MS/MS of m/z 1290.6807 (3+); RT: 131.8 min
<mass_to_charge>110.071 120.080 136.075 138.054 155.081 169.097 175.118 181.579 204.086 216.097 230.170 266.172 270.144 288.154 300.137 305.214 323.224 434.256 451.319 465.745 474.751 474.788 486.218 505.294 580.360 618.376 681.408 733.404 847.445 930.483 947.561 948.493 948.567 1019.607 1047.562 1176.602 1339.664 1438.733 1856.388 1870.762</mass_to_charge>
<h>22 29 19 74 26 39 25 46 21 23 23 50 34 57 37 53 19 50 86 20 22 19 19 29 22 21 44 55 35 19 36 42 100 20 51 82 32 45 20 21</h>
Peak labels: 451.319 (y(1) +K(tmtpro)) | 580.360 (y(2) +E) | 681.408 (y(3) +T) | 948.567 (y(6) +PGI) | 474.788 (y(6)++) | 1019.607 (y(7) +A) | 434.256 (b(1) +(tmtpro)-E) | 505.294 (b(2) +A) | 618.376 (b(3) +L) | 733.404 (b(4) +D) | 847.445 (b(5) +N) | 948.493 (b(6) +T) | 1047.562 (b(7) +V) | 1176.602 (b(8) +E) | 1339.664 (b(9) +Y) | 1438.733 (b(10) +V) | 930.483 (b(6)-H2O) | 155.081 (int GP) | 169.097 (int PA) | 216.097 (int NT) | 270.144 (int TPA) | 300.137 (int PAM) | 486.218 (int PAMW) | 120.080 (immonium F) | 136.075 (immonium Y) | 305.214 (tag ion)
Likeliest peptide: (tmtpro)-EALDNTVEYVAQNTPAMWLVGPFAPGITEK(tmtpro)
Chance of being right: 0.99
PTMs: a TMTpro tag on the N-terminus and a TMTpro tag on K30; Formula: C164[13C]14H275N37[15N]4O52S; Mass error: -0.1 ppm; Intensity explained: 69%; Bond coverage: 15 of 29; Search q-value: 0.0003; Protein match: Perilipin-3 (Plin3, Q9DBG5); Taxon: Mus musculus; Order taken from the database: A11-F23, P25-I27

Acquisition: Species: Mus musculus. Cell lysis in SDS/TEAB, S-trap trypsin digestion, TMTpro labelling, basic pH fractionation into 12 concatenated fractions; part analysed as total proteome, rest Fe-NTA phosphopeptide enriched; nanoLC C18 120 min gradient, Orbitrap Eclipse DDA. Experimental condition: material: chondrocytes; extract: total protein (unenriched); fraction: 01. Enzymatic digestion was performed using trypsin.